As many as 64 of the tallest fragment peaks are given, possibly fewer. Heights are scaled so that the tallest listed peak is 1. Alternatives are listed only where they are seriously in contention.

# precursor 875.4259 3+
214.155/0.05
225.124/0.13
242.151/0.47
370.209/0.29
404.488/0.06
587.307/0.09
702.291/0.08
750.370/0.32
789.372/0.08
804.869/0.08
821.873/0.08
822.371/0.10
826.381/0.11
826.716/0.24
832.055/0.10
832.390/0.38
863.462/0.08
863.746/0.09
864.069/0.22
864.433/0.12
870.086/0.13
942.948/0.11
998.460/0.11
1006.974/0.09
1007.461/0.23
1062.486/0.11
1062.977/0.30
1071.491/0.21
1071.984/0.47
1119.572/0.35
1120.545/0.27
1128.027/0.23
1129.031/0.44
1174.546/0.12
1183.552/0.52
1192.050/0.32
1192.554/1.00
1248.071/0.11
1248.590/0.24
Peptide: IQQIEELENQLEQQLYQFHR, carrying a calcium ion in place of two protons (+37.947 Da) at an undetermined site [0.40]
Identified fragments: 214.16 a2, 225.12 b2-NH3, 242.15 b2, 370.21 b3, 587.31 y4, 750.37 y5, 863.46 y6, 998.46 y15-NH3(2+), 1006.97 y15(2+), 1062.49 y16-H2O(2+), 1062.98 y16-NH3(2+), 1071.49 y16(2+), 1071.98 y16(2+) 13C, 1119.57 y8, 1128.03 y17(2+), 1183.55 y18-NH3(2+), 1192.05 y18(2+)

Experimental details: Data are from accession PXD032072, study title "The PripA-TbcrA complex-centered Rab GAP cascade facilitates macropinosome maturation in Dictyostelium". The biological source of the sample is Dictyostelium discoideum. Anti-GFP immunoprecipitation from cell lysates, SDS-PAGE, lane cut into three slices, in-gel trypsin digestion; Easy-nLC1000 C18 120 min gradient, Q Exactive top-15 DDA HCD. The proteins underwent trypsin digestion. MS instrument: Q Exactive | fragmentation: HCD.